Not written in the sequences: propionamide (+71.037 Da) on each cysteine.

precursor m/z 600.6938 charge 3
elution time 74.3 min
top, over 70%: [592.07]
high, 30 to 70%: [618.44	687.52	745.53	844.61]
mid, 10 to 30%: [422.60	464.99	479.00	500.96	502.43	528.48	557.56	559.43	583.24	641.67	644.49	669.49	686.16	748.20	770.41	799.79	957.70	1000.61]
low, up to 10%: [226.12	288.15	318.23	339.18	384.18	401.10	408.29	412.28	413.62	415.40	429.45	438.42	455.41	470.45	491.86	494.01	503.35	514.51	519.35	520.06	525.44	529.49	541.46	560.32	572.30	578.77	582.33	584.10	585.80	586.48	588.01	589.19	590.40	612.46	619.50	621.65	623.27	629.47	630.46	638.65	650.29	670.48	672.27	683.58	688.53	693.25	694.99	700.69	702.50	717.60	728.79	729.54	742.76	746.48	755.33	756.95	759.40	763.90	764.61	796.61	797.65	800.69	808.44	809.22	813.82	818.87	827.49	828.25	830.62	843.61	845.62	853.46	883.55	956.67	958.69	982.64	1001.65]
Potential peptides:
- IAAGVITGIGFLGAGTIIR 99%
Modifications: none
Calculated monoisotopic mass: 1799.0669 Da
Error: -4.1 ppm
Matched intensity: 26%
Bonds covered: 9 of 18
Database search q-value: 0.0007
Fragment ions:
687.52 y7
559.43 y5
557.56 b12^2
1000.61 b11
748.20 b17-18^2
799.79 y17-18^2
686.16 y14-18^2
500.96 b11^2
502.43 y4
669.49 y7-18
688.53 y7 M+1
630.46 y6
412.28 b5
1001.65 b11 M+1
796.61 b9
560.32 y5 M+1
525.44 b6
503.35 y4 M+1
683.58 b8
797.65 b9 M+1

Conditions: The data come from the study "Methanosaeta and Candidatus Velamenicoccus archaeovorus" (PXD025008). The sample: run type: fraction series; organism: Methanosaeta and Candidatus Velamenicoccus archaeovorus (enrichment culture); material: cells; medium: methanogenic medium with limonene as carbon source; extract: 10 000 S pellet (10kS cells); fraction: gel slice 10. Protein cleavage by trypsin. MS/MS on LTQ Orbitrap Velos, fragmentation by CID. Fragment masses are of low resolution, good to about 0.5 m/z.